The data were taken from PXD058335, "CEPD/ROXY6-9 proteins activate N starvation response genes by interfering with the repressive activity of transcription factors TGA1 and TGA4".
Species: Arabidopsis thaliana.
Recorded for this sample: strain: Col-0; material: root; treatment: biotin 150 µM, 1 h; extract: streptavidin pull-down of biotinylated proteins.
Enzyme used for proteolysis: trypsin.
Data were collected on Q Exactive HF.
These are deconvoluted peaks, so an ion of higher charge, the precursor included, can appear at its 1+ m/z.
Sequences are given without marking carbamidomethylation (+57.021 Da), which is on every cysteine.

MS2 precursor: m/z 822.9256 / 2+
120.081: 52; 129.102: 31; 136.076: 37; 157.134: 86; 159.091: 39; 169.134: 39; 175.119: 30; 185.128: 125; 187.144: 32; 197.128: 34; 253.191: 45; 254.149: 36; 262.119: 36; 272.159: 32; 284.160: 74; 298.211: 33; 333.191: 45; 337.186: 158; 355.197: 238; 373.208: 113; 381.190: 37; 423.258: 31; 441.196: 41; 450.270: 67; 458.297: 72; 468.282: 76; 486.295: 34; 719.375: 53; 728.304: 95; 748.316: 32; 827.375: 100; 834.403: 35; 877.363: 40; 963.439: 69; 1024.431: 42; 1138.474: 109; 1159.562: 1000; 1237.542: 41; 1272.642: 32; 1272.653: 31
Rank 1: ALSTLPVEDSAEVWK
How sure: secure
Chemical formula: C74H117N17O25
Calculated monoisotopic mass: 1643.8407 Da
Error: -2.4 ppm
Explained intensity: 67%
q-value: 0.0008
Measured neutral mass: 1643.837 Da
Residues whose order the peaks leave open: A1-L2, P6-V7, S10-V13, W14-K15
Peak labels:
mz,ion
129.102,y1-H2O
157.134,a2
159.091,Imm-W
169.134,internal PV-CO
185.128,b2
197.128,internal PV
254.149,b3-H2O
272.159,b3
333.191,y2
355.197,b4-H2O
373.208,b4
441.196,internal PVED
458.297,a5
468.282,b5-H2O
486.295,b5
719.375,y6
834.403,y7
963.439,y8
1159.562,y10
1272.642,y11